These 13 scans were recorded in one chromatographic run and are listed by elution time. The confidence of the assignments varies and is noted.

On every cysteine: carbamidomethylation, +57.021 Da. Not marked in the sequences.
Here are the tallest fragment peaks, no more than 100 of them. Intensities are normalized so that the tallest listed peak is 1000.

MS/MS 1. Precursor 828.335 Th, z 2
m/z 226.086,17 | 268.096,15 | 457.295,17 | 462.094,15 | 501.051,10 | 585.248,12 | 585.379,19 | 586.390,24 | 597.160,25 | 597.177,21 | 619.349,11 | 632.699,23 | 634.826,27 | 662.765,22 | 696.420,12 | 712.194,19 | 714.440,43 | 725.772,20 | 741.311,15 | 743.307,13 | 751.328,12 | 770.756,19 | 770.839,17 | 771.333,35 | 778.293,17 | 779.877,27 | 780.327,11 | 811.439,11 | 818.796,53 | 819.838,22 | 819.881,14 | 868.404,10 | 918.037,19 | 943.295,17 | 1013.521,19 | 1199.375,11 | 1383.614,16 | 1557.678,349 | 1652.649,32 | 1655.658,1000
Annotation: y4 = 457.295, y5 +K = 585.379, y6 +E = 714.440, y13^2+ = 771.333, b5 = 597.160, b6 +D = 712.194, b10 = 1199.375, y6-18 = 696.420, y7-18 = 811.439, prec-17^2+ = 819.838
Leading candidate: NGS[+79.9663]EEDDDEKPGKR [90%]
Share of listed intensity explained: 10%; Cleavages seen: 6 of 13; Organism: Homo sapiens; Stretches of unproven order: G2-E5, P11-R14

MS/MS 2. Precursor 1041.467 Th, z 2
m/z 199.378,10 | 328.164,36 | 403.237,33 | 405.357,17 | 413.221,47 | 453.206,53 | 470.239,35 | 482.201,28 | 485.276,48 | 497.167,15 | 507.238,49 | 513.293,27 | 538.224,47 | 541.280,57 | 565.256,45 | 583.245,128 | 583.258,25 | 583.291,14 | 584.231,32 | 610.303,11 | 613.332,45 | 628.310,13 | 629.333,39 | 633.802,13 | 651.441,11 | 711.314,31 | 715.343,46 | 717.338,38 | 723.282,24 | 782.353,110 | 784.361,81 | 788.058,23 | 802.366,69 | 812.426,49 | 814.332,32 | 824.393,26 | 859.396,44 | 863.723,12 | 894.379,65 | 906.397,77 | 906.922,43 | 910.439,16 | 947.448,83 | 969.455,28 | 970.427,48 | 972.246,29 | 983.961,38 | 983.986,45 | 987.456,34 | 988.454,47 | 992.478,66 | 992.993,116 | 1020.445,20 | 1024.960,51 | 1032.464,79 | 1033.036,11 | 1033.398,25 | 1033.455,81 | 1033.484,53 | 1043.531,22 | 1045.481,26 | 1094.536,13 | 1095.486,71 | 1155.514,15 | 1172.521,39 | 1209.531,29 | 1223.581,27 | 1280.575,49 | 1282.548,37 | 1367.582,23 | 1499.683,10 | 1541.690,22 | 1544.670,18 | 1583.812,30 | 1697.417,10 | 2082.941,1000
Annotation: y4 = 482.201, y5 +T = 583.245, y6 +Q = 711.314, y7 +A = 782.353, y10 +GQQ = 1095.486, y12 +GQ = 1280.575, y13 +S = 1367.582, y15 +SS = 1541.690, y18^2+ +QAA = 906.397, y19^2+ +Q = 970.427, b5 = 470.239, b6 +A = 541.280, b7 +S = 628.310, b8 +S = 715.343, b9 +S = 802.366, b10 +G = 859.396, b11 +Q = 987.456, b13 +GQ = 1172.521, b16 +QAQ = 1499.683, y5-98 = 485.276, y6-98 = 613.332, y8-98 = 812.426, y9-18 = 1020.445, b5-17 = 453.206, b7-18 = 610.303, b9-18 = 784.361, b11-18 = 969.455, b13-17 = 1155.514, prec-98^2+ = 992.478, prec-18^2+ = 1032.464, internal-AQQ = 328.164
Leading candidate: AAQQAASSSGQGQQAQTPT[+79.9663]GK [85%]; or AAQQAASSSGQGQQAQT[+79.9663]PTGK [10%]
Share of listed intensity explained: 37%; Cleavages seen: 14 of 20; Organism: Homo sapiens; Stretches of unproven order: Q4-A5, G12-Q13, P18-K21

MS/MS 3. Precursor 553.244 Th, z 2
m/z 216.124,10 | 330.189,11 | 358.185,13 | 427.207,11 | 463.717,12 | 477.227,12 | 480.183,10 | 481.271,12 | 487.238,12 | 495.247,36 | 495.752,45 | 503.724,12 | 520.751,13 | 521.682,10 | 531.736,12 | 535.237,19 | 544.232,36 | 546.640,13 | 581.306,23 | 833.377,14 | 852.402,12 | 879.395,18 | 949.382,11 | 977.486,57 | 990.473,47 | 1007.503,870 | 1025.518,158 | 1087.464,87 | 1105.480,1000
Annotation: y5 = 581.306, y8 +NSS[+79.9663] = 949.382, b3 +RNS = 358.185, b4-98 = 427.207, b8-98 = 833.377, a3 = 330.189, prec-18^2+ = 544.232, prec = 1105.480
Leading candidate: RNSS[+79.9663]FSTAR [85%]
Share of listed intensity explained: 43%; Cleavages seen: 3 of 8; Organism: Homo sapiens; Stretches of unproven order: N2-S3, F5-R9

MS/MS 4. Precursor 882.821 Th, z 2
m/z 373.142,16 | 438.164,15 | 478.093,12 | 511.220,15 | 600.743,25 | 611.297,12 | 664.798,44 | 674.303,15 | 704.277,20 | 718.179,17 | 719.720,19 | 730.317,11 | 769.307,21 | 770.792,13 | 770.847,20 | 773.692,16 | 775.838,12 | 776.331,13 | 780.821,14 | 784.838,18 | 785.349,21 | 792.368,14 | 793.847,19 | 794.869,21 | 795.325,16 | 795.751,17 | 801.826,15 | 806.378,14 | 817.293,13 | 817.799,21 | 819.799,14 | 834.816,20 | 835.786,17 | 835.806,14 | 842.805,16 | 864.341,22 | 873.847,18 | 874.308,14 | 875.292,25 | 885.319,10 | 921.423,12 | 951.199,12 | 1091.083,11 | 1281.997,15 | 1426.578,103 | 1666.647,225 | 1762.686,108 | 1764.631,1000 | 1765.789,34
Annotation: y6 = 792.368, y7 +E = 921.423, y12 = 1426.578, y12-98^2+ = 664.798, b9-98 = 875.292, prec-17^2+ = 874.308, prec = 1764.631
Leading candidate: GNS[+79.9663]PPSS[+79.9663]GEACREEK [35%]; or GNS[+79.9663]PPS[+79.9663]SGEACREEK [25%]

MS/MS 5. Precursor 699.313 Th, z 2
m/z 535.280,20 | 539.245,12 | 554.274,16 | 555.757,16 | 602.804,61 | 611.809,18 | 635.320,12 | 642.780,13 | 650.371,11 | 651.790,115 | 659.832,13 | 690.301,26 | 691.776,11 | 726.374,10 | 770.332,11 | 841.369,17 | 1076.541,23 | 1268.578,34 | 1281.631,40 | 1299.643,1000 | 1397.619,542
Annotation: y6 = 770.332, y7 +A = 841.369, y10^2+ +PTA = 555.757, y12 +TG = 1268.578, y11-98^2+ = 535.280, b6-18 = 539.245, prec-18^2+ = 690.301, prec = 1397.619
Leading candidate: [+42.0106]-STGPTAATGS[+79.9663]NRR [65%]; or [+42.0106]-STGPTAAT[+79.9663]GSNRR [25%]
Organism: Homo sapiens

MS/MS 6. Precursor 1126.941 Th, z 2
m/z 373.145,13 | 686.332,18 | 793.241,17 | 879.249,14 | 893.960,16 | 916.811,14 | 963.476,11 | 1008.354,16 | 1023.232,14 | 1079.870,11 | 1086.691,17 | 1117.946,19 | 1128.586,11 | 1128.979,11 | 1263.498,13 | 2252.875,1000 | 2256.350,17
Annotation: y6 = 686.332, b4 = 373.145, b13 = 1263.498, prec-18^2+ = 1117.946, prec = 2252.875
Leading candidate: NGSNPETTTSGGCHS[+79.9663]PEDTPK [55%]

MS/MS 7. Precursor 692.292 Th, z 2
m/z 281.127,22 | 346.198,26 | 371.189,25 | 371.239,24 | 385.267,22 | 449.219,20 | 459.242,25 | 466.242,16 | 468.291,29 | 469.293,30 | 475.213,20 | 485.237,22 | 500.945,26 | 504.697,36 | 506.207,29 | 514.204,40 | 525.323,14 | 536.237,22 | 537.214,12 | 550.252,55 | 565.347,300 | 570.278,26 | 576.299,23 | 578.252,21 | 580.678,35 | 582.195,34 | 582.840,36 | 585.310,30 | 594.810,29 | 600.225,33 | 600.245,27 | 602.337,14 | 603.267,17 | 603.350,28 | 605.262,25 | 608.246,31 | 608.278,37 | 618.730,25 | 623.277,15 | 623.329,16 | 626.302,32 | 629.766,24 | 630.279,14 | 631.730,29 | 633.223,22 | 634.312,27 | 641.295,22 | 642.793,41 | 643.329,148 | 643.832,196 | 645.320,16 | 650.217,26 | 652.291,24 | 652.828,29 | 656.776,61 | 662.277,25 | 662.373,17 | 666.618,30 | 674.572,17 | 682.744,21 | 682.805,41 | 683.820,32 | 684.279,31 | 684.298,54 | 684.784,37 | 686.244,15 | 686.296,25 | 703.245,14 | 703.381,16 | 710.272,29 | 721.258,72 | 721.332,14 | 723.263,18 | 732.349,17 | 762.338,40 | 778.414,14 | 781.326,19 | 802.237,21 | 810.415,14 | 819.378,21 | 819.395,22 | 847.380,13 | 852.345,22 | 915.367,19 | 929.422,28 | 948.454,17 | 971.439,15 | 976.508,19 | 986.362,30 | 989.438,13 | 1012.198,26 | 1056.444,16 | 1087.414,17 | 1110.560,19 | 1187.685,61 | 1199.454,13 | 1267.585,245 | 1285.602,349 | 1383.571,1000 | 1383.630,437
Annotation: y3 +PVR = 371.239, y4 +P = 468.291, y5 +P = 565.347, y6 +S[+79.9663] = 732.349, y7 +S = 819.378, y8 +S[+79.9663] = 986.362, y9 +T = 1087.414, y10^2+ +Q = 608.246, y11^2+ +P = 656.776, y9-98 = 989.438, b7-98 = 721.258, b9-98 = 915.367, prec = 1383.571
Leading candidate: APQTS[+79.9663]SS[+79.9663]PPPVR [50%]; or APQT[+79.9663]SSS[+79.9663]PPPVR [25%]; or APQTSS[+79.9663]S[+79.9663]PPPVR [10%]
Organism: Homo sapiens

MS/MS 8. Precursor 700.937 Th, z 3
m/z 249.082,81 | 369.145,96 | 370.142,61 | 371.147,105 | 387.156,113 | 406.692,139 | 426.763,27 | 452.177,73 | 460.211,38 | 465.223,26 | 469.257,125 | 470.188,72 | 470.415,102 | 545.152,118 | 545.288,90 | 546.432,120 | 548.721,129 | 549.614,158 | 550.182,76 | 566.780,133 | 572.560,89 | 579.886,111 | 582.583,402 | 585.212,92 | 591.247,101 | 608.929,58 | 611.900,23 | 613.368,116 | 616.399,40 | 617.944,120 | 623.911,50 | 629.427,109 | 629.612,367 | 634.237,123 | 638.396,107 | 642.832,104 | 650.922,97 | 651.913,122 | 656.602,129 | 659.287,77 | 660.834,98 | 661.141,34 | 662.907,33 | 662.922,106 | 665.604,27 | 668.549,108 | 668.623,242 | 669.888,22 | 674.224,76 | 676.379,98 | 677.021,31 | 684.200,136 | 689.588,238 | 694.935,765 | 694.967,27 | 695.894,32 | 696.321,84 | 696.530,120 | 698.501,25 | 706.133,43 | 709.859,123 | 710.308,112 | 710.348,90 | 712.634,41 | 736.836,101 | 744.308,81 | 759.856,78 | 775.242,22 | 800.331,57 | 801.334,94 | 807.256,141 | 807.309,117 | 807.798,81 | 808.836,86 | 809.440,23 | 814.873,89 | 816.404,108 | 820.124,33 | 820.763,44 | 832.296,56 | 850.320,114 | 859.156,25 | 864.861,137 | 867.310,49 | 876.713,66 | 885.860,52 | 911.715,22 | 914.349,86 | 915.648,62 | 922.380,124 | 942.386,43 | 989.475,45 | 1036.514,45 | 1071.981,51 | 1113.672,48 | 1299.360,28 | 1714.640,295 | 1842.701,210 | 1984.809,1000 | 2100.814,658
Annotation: y7^2+ = 465.223, y11^2+ = 659.287, y13^2+ +DT[+79.9663] = 807.309, y14 +T = 1714.640, y15 +Q = 1842.701, b3 +EEQ = 387.156, y4-17 = 545.288, y10-98^2+ = 566.780, y14-98^2+ = 808.836, b3-18 = 369.145, b4-18 = 470.188, b5-18 = 585.212, prec-18^3+ = 694.935, prec = 2100.814
Leading candidate: EEQTDT[+79.9663]SDGES[+79.9663]VTHHIR [50%]; or EEQTDT[+79.9663]SDGESVT[+79.9663]HHIR [15%]; or EEQTDTS[+79.9663]DGES[+79.9663]VTHHIR [10%]; or EEQT[+79.9663]DTSDGES[+79.9663]VTHHIR [5%]
Organism: Homo sapiens

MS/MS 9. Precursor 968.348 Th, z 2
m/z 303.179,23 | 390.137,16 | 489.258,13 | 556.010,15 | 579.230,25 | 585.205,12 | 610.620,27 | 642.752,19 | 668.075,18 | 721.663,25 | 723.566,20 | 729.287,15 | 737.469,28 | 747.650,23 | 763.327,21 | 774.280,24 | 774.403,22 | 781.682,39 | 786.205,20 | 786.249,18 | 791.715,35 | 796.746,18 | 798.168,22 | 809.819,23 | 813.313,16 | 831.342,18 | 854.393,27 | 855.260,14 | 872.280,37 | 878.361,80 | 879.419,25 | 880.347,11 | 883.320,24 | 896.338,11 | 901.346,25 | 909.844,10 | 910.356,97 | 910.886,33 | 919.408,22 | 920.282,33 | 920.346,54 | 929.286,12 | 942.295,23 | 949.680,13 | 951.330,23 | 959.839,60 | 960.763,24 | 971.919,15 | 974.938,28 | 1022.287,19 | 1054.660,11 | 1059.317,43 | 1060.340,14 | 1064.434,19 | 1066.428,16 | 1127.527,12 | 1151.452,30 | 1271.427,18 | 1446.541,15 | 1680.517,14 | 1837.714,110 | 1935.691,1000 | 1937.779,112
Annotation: y2 +QR = 303.179, y3 +W = 489.258, y6 +GGC = 763.327, y7 +D = 878.361, y9 +GE = 1064.434, y10 +S = 1151.452, y13^2+ +TS[+79.9663]Q = 774.280, b8 = 872.280, b9 +G = 929.286, prec-17^2+ = 959.839, prec = 1935.691
Leading candidate: DGTDTS[+79.9663]QSGEDGGCWQR [60%]; or DGTDT[+79.9663]SQSGEDGGCWQR [20%]; or DGT[+79.9663]DTSQSGEDGGCWQR [10%]
Organism: Homo sapiens

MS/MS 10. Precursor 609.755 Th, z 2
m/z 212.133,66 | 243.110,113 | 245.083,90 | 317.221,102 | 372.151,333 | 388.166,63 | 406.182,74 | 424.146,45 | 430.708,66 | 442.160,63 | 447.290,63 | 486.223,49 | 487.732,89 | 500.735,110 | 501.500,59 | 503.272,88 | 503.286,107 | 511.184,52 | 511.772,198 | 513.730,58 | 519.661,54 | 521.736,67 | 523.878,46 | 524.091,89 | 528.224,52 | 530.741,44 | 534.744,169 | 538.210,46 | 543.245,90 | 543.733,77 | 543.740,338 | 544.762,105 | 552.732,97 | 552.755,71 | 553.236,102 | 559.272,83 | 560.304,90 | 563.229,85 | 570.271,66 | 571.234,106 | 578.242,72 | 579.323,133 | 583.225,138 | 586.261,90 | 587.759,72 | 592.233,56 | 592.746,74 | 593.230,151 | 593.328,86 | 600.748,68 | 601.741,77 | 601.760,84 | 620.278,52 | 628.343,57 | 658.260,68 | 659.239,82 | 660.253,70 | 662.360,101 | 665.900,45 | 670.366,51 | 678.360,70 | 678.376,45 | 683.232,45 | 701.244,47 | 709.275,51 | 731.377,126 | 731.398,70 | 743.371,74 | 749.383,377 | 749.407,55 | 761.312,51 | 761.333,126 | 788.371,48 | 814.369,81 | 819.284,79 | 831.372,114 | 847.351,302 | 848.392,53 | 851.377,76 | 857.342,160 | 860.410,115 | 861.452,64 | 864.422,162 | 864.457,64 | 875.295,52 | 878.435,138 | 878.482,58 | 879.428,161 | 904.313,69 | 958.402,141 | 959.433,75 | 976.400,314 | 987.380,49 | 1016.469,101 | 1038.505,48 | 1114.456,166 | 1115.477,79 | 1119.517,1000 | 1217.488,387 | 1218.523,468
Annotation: y3 +AVK = 317.221, y5 +FE = 593.328, y7 +SS[+79.9663] = 847.351, y8 +E = 976.400, y9^2+ +Q = 552.732, b2 +NQ = 243.110, b3 +E = 372.151, y7-98 = 749.383, y9-18^2+ = 543.733, b4-17 = 442.160, prec-18^2+ = 600.748, y9^2+ 13C = 553.236
Leading candidate: NQESS[+79.9663]FEAVK [90%]; or NQES[+79.9663]SFEAVK [10%]
Share of listed intensity explained: 18%; Cleavages seen: 5 of 9; Organism: Homo sapiens; Stretches of unproven order: S4-S5, F6-E7, A8-K10

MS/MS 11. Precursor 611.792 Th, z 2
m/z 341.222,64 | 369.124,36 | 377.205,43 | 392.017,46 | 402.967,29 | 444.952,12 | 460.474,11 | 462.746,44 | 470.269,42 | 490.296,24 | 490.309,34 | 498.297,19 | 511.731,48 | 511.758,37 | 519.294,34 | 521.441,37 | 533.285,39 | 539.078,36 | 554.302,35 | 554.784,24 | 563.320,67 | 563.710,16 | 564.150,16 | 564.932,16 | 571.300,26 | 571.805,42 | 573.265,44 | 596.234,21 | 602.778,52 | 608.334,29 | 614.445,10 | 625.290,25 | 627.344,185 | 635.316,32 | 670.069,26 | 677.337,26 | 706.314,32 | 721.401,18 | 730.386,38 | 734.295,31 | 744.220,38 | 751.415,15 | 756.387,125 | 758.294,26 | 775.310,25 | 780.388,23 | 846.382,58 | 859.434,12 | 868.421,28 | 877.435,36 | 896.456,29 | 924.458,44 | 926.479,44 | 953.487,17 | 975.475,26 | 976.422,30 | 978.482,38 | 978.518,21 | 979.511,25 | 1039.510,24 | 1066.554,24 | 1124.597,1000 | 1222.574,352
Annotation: y3 +ETK = 377.205, y4 +L = 490.296, y5 +H = 627.344, y6 +E = 756.387, y8^2+ +S[+79.9663]V = 511.731, b5 = 596.234, b7 +HL = 846.382, y8-98^2+ = 462.746, y9-98^2+ = 519.294, b6-98 = 635.316, b8-98 = 877.435, b9-98 = 978.482, prec-18^2+ = 602.778, prec = 1222.574
Leading candidate: SLS[+79.9663]VEHLETK [98%]
Share of listed intensity explained: 31%; Cleavages seen: 5 of 9; Organism: Homo sapiens; Stretches of unproven order: S1-L2, S3-V4, E8-K10

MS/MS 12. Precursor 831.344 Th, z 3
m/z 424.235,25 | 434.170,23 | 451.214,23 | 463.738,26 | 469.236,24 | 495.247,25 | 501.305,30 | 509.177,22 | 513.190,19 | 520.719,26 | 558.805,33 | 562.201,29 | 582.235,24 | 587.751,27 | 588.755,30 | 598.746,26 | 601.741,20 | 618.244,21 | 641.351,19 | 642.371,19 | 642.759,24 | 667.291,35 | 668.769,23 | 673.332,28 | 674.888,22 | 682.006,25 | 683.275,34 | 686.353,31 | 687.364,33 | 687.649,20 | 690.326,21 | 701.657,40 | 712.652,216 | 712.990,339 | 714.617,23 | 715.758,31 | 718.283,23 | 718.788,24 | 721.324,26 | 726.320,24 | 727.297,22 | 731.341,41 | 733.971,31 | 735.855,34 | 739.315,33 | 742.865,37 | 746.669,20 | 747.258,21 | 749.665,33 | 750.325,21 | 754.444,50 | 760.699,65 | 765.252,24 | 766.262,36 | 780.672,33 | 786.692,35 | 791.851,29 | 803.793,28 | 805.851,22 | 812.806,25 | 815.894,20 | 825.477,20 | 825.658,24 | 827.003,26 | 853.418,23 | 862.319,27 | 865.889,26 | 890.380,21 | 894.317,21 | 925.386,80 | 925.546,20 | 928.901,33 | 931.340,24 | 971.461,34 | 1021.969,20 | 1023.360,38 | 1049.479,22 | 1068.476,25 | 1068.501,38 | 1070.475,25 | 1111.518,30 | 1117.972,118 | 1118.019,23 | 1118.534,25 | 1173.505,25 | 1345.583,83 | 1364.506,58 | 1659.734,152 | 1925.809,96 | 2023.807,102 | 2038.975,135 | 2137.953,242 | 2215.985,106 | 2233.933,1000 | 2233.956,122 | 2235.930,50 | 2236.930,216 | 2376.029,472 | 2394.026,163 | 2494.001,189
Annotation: y4 = 501.305, y16^2+ = 928.901, y17 +S[+79.9663] = 2023.807, y19 +PL = 2233.933, b4 = 469.236, b7 +S[+79.9663]EE = 894.317, b8 +E = 1023.360, y6-18 = 721.324, y7-98 = 754.444, y8-98 = 825.477, y13-98^2+ = 686.353, y17-98 = 1925.809, y19-98^2+ = 1068.476, b4-18 = 451.214, b6-98 = 667.291, b6-18 = 747.258, b8-98 = 925.386, prec-17^3+ = 825.658
Leading candidate: EEPLS[+79.9663]EEEPCTSTAIAS[+79.9663]PEKK [98%]
Share of listed intensity explained: 27%; Cleavages seen: 6 of 20; Organism: Homo sapiens; Stretches of unproven order: P3-L4, P9-S17, P18-K21

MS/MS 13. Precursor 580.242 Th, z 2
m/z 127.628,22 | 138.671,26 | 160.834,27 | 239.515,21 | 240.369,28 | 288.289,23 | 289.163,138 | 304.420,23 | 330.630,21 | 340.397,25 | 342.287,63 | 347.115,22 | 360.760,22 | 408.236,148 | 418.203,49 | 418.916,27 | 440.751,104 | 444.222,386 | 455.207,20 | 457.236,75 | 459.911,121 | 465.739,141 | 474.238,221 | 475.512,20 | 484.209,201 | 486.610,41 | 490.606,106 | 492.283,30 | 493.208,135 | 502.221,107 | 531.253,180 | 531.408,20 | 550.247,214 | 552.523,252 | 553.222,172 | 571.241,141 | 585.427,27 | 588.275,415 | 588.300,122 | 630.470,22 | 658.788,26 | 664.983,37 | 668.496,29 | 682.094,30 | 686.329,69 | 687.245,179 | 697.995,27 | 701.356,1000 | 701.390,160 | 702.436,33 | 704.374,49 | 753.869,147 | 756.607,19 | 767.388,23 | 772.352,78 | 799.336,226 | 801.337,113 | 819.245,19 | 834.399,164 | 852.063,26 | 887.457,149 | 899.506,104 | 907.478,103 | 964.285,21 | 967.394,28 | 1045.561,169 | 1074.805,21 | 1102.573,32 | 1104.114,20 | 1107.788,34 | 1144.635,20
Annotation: y3 +GGR = 289.163, y4 +E = 418.203, y7 +LS[+79.9663]T = 799.336, y8^2+ +W = 493.208, b4 = 474.238, y5-17 = 502.221, y6-98 = 588.275, y7-98 = 701.356, y8-18 = 967.394, y8-98^2+ = 444.222, y8-18^2+ = 484.209, prec-98^2+ = 531.253, prec-18^2+ = 571.241
Leading candidate: SSWLS[+79.9663]TEGGR [80%]; or SSWLST[+79.9663]EGGR [20%]
Organism: Homo sapiens

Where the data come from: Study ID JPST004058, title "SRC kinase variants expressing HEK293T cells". Species sampled: Homo sapiens. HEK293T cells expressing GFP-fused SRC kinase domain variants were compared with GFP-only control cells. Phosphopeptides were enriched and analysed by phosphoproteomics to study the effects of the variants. Conditions of this sample: strain: HEK293T; material: cell lysate; extract: TiO2 phosphopeptide enrichment; genotype: GFP only (control). Digestion of the proteins employed trypsin.